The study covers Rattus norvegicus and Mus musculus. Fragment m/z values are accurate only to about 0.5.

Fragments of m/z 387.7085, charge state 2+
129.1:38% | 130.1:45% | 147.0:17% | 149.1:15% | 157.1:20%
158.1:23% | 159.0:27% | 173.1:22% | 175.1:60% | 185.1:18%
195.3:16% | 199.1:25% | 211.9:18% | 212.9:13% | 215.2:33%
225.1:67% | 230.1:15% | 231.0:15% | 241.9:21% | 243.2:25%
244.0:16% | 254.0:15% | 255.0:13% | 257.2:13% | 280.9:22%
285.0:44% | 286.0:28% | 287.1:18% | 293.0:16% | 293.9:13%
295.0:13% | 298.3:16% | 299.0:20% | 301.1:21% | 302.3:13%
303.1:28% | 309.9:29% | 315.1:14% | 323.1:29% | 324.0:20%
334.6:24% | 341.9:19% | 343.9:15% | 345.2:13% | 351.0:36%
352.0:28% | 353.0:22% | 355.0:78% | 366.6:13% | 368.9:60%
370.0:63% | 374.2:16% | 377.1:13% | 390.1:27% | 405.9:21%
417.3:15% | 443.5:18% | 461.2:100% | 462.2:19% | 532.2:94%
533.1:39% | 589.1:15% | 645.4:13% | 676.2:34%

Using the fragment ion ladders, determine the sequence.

A neutral mass of 773.402 Da follows from the precursor at m/z 387.7085 with charge 2+.

Stepping through the y ions from the C-terminus, beginning from water plus a proton (19.018):
y1 175.1: +156.1 = R
y? 303.1: +128.0 = a gap that fits K/Q, or A + G (order open)
y? 390.1: +87.0 = S
y? 461.2: +71.1 = A
y? 532.2: +71.0 = A
y? 645.4: +113.2 = L/I
Taking the last y ion from MH+ leaves 129.0 = maybe E

From these steps alone: [gap 129.0]LAAS[gap 128.0]R. L = Leu or Ile.

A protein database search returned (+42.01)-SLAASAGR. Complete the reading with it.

The gap of 129.0 is (+42.01)-S, calculated 129.043.
The gap of 128.0 is AG, calculated 128.059.
The whole peptide comes to 773.403 Da, against 773.402 measured.

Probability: 0.98
Fragment annotation: {"130.1": "b1", "175.1": "y1", "215.2": "a2", "225.1": "b2-H2O", "303.1": "y3", "390.1": "y4", "461.2": "y5", "462.2": "y5 isotope", "532.2": "y6", "533.1": "y6 isotope", "645.4": "y7"}